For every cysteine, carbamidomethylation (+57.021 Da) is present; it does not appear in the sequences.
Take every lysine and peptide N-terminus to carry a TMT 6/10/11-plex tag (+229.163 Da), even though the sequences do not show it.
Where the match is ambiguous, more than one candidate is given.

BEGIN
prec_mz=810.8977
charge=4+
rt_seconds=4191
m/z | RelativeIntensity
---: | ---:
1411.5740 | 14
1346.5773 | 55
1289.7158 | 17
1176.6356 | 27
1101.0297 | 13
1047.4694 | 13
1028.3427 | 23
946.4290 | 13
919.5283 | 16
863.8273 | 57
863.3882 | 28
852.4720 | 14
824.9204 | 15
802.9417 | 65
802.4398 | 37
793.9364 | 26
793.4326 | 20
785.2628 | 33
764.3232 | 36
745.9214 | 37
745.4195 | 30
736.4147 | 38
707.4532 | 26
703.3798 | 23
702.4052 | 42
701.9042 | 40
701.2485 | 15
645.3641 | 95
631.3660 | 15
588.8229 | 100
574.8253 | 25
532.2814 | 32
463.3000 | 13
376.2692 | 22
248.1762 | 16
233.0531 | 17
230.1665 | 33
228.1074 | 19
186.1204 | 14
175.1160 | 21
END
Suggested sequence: YRIEQGSLILSNVQPSDTM(+15.99)VTQCEAR (prob. 0.90)
Modifications: oxidation on M19
Formula: C133[13C]4H227N38[15N]O47S2
Matched intensity: 67%
Measured neutral mass: 3239.562 Da
Peaks accounted for: 175.1160 = y1; 230.1665 = whole tag; 532.2814 = b7 2+; 588.8229 = b8 2+; 645.3641 = b9 2+; 701.9042 = b10 2+; 702.4052 = b10 2+ iso1; 736.4147 = b11-H2O 2+; 745.4195 = b11 2+; 745.9214 = b11 2+ iso1; 764.3232 = y6; 793.4326 = b12-H2O 2+; 793.9364 = b12-H2O 2+ iso1; 802.4398 = b12 2+; 802.9417 = b12 2+ iso1; 863.3882 = y7; 946.4290 = y8-CH4SO; 1047.4694 = y9-CH4SO; 1176.6356 = b8; 1289.7158 = b9; 1346.5773 = y12-CH4SO

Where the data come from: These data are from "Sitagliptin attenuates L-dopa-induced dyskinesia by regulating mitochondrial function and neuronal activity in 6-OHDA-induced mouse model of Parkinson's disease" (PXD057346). The material is from Mus musculus. Sample conditions: run type: fraction series; material: striatum; mixed conditions: vehicle + L-dopa and sitagliptin + L-dopa; fraction: fraction 03. The peptides result from digestion with trypsin. Tandem mass spectra were obtained on Orbitrap Exploris 240 by means of HCD fragmentation.